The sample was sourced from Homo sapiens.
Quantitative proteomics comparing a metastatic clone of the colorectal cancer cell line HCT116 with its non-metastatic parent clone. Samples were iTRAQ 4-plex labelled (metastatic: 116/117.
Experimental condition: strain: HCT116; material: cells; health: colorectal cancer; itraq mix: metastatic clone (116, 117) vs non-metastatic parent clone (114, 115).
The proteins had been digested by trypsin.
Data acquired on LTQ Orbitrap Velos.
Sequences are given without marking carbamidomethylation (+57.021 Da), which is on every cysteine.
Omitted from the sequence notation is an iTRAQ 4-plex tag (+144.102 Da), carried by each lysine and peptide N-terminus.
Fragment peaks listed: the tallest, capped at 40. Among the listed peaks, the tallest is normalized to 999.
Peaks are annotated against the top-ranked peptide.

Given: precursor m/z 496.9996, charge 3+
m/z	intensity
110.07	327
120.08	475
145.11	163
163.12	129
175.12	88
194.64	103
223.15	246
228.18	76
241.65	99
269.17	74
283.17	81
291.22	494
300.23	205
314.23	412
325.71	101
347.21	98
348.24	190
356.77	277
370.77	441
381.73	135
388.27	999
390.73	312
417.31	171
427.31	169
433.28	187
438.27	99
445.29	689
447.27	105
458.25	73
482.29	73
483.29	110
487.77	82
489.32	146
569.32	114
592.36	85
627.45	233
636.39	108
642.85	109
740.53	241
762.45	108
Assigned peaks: y1 291.22, y2 388.27, y2²⁺ 194.64, y3 489.32, y4 636.39, b1 417.31, b3 627.45, b3²⁺ 314.23, b4 740.53, b4²⁺ 370.77, b5²⁺ 427.31, imm. F 120.08, tag ion 145.11
Putative IDs:
#1 KPLIIFTPK (secure)
Calculated mass: 1487.9805 Da
Explained intensity: 49%
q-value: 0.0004
Measured neutral mass: 1487.977 Da
Residues the ladder does not order: P2-L3